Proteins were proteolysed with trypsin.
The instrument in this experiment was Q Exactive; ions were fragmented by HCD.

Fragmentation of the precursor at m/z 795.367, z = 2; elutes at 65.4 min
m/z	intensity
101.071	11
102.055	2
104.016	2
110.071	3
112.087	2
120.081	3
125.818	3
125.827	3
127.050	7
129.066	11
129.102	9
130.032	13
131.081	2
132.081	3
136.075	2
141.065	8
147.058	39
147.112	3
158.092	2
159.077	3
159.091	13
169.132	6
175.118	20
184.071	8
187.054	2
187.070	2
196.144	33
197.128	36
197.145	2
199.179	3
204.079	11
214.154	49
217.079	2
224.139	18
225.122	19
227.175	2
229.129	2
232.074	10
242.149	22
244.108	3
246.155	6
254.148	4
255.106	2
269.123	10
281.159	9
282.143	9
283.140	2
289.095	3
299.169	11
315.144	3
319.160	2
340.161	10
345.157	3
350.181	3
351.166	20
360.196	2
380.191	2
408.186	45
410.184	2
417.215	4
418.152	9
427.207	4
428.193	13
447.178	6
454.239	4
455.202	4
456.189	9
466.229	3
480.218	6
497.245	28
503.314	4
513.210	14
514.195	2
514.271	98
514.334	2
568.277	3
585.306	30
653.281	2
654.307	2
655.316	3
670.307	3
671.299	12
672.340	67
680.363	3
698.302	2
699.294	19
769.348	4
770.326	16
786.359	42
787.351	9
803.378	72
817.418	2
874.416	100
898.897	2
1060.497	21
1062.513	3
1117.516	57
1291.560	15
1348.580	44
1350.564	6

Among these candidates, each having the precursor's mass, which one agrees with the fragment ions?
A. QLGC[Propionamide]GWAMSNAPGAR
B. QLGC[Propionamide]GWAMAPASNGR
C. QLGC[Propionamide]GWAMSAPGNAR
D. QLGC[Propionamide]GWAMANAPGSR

Option C. Ion matches (b and y): 13 for A, 11 for B, 16 for C and 11 for D.

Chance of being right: 90%
Ions assigned:
mz,ion
175.12,y1
246.16,y2
360.20,y3
417.22,y4
514.27,y5
585.31,y6
672.34,y7
803.38,y8
874.42,y9
1060.50,y10
1117.52,y11
1291.56,y12
1348.58,y13
242.15,b2
299.17,b3
787.35,b7
158.09,y1-17
229.13,y2-17
497.25,y5-17
568.28,y6-17
655.32,y7-17
224.14,b2-18
225.12,b2-17
281.16,b3-18
282.14,b3-17
455.20,b4-18
456.19,b4-17
513.21,b5-17
698.30,b6-18
699.29,b6-17
769.35,b7-18
770.33,b7-17
101.07,a1
214.15,a2
786.36,precursor-18^2+
131.08,int SA-28
141.07,int SA-18
159.08,int SA
204.08,int GC[Propionamide]-28
232.07,int GC[Propionamide]
244.11,int GW
269.12,int PGN
289.10,int GC[Propionamide]G
315.14,int GWA
340.16,int APGN
345.16,int LGC[Propionamide]
418.15,int C[Propionamide]GW
112.09,immonium R-17
159.09,immonium W